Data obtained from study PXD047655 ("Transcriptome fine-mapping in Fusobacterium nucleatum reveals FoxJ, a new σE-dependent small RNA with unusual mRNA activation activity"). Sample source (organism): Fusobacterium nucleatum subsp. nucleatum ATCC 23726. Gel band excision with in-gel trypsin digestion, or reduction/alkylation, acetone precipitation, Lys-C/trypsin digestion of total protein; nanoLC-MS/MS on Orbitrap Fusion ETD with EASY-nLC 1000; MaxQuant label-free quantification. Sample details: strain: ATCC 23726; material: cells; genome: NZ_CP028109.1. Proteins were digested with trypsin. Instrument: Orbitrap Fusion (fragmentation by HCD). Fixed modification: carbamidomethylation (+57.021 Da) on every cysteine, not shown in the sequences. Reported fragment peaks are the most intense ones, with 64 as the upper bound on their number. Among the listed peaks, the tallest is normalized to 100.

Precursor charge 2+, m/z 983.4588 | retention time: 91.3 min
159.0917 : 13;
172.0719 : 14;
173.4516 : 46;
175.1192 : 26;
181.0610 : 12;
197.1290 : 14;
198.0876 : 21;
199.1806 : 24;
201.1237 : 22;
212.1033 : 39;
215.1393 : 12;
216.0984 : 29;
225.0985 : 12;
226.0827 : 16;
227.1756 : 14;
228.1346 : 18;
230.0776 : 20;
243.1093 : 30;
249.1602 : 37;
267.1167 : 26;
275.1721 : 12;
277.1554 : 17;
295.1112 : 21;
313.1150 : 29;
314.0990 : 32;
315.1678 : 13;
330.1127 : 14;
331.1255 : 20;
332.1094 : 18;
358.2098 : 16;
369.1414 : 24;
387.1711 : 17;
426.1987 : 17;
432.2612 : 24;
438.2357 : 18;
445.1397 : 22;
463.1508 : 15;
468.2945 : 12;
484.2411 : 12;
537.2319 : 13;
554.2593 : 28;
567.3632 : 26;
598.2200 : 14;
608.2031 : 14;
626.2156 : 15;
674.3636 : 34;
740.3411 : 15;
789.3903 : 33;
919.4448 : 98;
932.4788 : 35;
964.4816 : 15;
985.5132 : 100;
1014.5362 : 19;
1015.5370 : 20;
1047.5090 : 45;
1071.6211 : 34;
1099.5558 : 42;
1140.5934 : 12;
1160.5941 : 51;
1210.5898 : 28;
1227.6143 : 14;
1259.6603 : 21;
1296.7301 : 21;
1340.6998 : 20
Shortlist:
  DN(+0.98)TMYIQNPVDNQWVK | 40%
  something else | 60%
Annotation: imm W 159.0917 | b3-H2O 314.0990 | b3 332.1094 | NPVD internal 426.1987 | y3 432.2612 | b4-H2O 445.1397 | b4 463.1508 | PVDNQ internal 554.2593 | a5 598.2200 | b5-H2O 608.2031 | b5 626.2156 | y5 674.3636 | PVDNQW internal 740.3411 | y6 789.3903 | y8 985.5132 | y9 1099.5558 | y10-NH3 1210.5898 | y10 1227.6143 | y11 1340.6998